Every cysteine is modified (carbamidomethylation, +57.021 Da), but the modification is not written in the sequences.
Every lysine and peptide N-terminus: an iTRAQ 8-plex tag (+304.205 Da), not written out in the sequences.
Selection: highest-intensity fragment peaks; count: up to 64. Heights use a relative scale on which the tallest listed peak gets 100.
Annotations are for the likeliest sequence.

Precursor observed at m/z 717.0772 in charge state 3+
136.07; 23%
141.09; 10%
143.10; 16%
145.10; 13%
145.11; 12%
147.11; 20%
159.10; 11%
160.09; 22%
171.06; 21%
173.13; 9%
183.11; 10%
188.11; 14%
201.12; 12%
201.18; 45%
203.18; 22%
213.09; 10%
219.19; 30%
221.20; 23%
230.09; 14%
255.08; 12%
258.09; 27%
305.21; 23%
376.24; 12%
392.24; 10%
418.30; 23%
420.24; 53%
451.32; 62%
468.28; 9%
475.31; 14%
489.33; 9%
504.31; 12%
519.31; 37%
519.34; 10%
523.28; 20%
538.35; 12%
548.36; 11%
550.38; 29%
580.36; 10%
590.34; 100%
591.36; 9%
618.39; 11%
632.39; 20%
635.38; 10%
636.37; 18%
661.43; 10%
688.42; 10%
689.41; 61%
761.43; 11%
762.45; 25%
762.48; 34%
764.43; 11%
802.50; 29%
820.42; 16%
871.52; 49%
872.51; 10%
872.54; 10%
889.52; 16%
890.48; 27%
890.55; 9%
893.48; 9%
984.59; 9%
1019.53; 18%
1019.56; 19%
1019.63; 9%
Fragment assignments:
b3: 590.34
y1: 451.32
b4: 689.41
b6-H2O: 871.52
y4: 762.48
b5: 802.50
y2: 550.38
tag ion: 305.21
b1: 418.30
y6: 1019.56
b6: 889.52
b2: 475.31
b7-H2O: 984.59
Rank 1: LGDVISIQPCPDVK
Match probability: 0.99
Mods: only the fixed ones | Molecular formula: C81[13C]14H161N23[15N]2O28S | Backbone bonds with an ion: 10 of 13 | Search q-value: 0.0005 | Organism: Mus musculus | Order not fixed by the main ion series: I7-Q8, P9-C10, P11-D12

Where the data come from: The material is from Mus musculus. Sample details: material: cultured fibroblast cells; time: 24 h treatment; medium: DMEM with 10% fetal bovine serum; mixed in run: normal NIH-3T3 and Ras-transformed NIH-3T3 cells treated with vehicle (DMSO), geldanamycin, PU-H71 or pochoxime A. The sample was digested using trypsin. The instrument in this experiment was TripleTOF 5600.